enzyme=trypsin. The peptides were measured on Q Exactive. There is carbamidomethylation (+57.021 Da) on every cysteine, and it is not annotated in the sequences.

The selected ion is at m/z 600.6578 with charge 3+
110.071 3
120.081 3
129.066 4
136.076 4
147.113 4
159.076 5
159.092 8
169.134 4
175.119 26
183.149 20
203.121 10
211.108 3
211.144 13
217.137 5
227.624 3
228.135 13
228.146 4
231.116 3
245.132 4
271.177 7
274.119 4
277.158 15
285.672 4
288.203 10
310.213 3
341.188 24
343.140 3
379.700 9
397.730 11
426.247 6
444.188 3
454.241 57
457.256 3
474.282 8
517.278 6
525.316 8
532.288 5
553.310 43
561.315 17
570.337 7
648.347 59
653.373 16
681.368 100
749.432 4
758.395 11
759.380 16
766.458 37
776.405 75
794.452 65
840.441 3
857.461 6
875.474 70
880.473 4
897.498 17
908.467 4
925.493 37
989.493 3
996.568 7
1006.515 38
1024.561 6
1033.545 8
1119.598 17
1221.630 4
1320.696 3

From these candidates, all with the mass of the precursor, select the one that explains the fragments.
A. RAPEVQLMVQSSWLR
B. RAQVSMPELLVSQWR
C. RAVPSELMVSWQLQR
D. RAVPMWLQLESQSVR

A fits best. Tally of matched b and y ions: 20 for A, 3 for B, 2 for C and 2 for D.

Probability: 99%
Peak assignments: 175.119 [y1], 288.203 [y2], 474.282 [y3], 561.315 [y4], 648.347 [y5], 776.405 [y6], 875.474 [y7], 1006.515 [y8], 1119.598 [y9], 228.146 [b2], 454.241 [b4], 227.624 [b4++], 553.310 [b5], 277.158 [b5++], 681.368 [b6], 341.188 [b6++], 794.452 [b7], 397.730 [b7++], 925.493 [b8], 1024.561 [b9], 271.177 [y2-NH3], 457.256 [y3-NH3], 758.395 [y6-H2O], 759.380 [y6-NH3], 379.700 [y6-H2O++], 857.461 [y7-H2O], 989.493 [y8-NH3], 908.467 [b8-NH3], 426.247 [a4], 525.316 [a5], 653.373 [a6], 766.458 [a7], 897.498 [a8], 996.568 [a9], 203.121 [internal-MV-CO], 217.137 [internal-LM-CO], 228.135 [internal-VQ], 231.116 [internal-MV], 245.132 [internal-LM], 274.119 [internal-SW], 159.092 [immonium W]
Likely also present: TGIPIVTSPYQIHFTK (3+), giving 147.113 [y1], 159.076 [b2], 532.288 [y4], 1033.545 [y8], 1221.630 [y10], 1320.696 [y11]